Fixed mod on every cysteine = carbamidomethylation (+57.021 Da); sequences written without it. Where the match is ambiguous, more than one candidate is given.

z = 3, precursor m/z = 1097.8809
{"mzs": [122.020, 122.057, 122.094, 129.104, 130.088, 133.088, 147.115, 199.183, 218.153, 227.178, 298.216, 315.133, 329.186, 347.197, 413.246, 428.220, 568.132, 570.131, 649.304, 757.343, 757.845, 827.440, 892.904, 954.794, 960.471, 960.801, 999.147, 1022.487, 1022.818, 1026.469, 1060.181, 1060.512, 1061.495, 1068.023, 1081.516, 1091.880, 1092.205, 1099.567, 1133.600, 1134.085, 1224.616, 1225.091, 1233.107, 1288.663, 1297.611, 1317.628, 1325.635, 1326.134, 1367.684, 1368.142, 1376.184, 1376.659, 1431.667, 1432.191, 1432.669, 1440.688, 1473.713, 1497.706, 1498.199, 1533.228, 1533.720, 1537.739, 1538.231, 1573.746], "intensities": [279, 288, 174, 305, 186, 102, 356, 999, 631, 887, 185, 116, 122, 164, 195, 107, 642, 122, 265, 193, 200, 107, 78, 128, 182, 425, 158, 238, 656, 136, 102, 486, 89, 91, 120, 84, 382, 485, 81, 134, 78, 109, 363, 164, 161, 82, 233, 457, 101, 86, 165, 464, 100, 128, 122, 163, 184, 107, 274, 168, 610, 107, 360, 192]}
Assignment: ILADQTGQPIEVIERDTDRDNFMSAEEAK
Chance of being right: 90%
Not ruled out: none close
Mods: none
Elemental formula: C138H223N39O52S
Precursor error: +14.7 ppm
Matched intensity: 57%
Backbone bonds with an ion: 13 of 28
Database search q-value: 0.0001
Protein match: ATP-dependent Clp protease proteolytic subunit (clpP, A0A2R7ZYR3)
Protein positions: 153-181
Organism: Carnobacterium divergens
Peak identities: 147.115 = y1; 218.153 = y2; 347.197 = y3; 1026.469 = y9; 1297.611 = y11; 649.304 = y11^2; 757.343 = y13^2; 892.904 = y15^2; 1233.107 = y21^2; 1325.635 = y23^2; 1497.706 = y26^2; 1533.228 = y27^2; 1022.487 = y27^3; 1060.181 = y28^3; 227.178 = b2; 298.216 = b3; 413.246 = b4; 827.440 = b8; 1537.739 = b27^2; 129.104 = y1-H2O; 130.088 = y1-NH3; 329.186 = y3-H2O; 199.183 = a2; 1091.880 = parent-H2O^3; 1092.205 = parent-NH3^3; 315.133 = internal-ADQ; 428.220 = internal-LADQ; 757.845 = y13^2 M+1; 1022.818 = y27^3 M+1; 1326.134 = y23^2 M+1; 1498.199 = y26^2 M+1; 1538.231 = b27^2 M+1

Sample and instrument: Sample conditions: material: bacterial cells; medium: meat simulation medium; time: exponential growth phase. Protease: trypsin. Fragmentation: HCD; instrument: Q Exactive HF-X.